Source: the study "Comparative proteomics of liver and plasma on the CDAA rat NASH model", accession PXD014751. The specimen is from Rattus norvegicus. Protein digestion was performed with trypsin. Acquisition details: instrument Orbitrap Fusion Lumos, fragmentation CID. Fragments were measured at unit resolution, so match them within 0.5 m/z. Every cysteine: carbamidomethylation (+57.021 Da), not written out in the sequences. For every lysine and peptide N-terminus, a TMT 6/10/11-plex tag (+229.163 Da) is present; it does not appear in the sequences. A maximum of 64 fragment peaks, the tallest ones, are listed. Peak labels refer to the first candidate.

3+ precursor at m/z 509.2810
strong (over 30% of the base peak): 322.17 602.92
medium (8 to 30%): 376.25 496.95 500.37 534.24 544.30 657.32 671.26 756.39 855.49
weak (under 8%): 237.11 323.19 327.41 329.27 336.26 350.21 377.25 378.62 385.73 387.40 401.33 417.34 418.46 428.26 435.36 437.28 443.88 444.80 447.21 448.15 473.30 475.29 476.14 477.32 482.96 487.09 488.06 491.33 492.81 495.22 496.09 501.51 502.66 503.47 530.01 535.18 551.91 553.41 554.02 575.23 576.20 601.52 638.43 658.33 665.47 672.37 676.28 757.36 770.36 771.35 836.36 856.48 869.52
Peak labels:
* 322.17 = y2
* 534.24 = y4
* 671.26 = y5
* 336.26 = y5++
* 770.36 = y6
* 385.73 = y6++
* 869.52 = y7
* 435.36 = y7++
* 473.30 = b2
* 544.30 = b3
* 657.32 = b4
* 756.39 = b5
* 855.49 = b6
* 496.95 = b7++
* 602.92 = b9++
* 535.18 = y4 iso1
* 658.33 = b4 iso1
* 672.37 = y5 iso1
* 757.36 = b5 iso1
* 771.35 = y6 iso1
* 856.48 = b6 iso1
Plausible peptides:
1. ENAIVVHPDFR: 99%
Calculated monoisotopic mass: 1524.8252 Da | Explained intensity: 71% | Cleavages seen: 7 of 10 | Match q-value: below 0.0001 | Organism: Rattus norvegicus | Order taken from the database: E1-N2, P8-D9, F10-R11